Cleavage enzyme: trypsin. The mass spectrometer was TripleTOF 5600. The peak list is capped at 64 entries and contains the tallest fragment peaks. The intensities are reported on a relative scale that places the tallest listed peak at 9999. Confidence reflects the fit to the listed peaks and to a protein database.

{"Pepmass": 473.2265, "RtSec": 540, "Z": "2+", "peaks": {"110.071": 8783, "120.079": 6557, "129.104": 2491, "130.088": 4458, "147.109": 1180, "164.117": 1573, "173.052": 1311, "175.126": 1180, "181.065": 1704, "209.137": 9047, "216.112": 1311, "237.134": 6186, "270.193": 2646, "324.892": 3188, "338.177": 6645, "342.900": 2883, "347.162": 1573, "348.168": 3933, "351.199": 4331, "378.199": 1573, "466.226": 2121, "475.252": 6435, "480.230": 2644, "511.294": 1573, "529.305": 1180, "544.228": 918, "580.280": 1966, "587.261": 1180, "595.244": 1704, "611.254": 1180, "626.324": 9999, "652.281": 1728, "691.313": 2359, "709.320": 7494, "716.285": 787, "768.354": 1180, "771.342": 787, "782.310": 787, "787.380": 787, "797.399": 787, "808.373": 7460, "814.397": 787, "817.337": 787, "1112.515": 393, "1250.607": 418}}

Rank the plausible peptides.
HVENDGFK 99%

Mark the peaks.
209.137 is a2, 110.071 is imm(H), 709.320 is y6, 808.373 is y7, 338.177 is a3, 120.079 is imm(F), 237.134 is b2, 130.088 is y1-NH3, 351.199 is y3, 348.168 is b3-H2O, 480.230 is b4, 691.313 is y6-H2O, 466.226 is y4, 580.280 is y5, 652.281 is b6, 595.244 is b5, 782.310 is b7-NH3

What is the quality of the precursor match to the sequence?
With a calculated m/z of 473.2249, the error comes to +3.4 ppm.

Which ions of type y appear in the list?
y3, y4, y5, y6 and y7.

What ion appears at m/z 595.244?
Ion b5 is the peak at m/z 595.244: the first 5 residues (HVEND), charge 1+.